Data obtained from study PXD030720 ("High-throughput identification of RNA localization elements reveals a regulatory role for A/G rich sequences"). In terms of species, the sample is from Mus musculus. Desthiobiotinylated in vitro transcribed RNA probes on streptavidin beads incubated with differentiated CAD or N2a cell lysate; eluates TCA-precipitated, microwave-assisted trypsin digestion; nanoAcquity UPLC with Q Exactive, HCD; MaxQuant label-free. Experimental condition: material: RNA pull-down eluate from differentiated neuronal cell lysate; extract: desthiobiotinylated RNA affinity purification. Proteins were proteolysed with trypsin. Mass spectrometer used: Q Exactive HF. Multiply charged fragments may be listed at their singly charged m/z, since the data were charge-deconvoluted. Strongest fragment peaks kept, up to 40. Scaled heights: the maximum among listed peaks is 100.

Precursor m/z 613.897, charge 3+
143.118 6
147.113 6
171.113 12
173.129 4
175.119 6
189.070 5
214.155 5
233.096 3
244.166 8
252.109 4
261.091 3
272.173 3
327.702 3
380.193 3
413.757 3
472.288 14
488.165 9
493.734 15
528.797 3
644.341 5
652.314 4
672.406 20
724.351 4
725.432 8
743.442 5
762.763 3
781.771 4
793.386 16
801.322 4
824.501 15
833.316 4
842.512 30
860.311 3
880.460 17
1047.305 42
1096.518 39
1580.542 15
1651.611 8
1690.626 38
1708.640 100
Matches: unassigned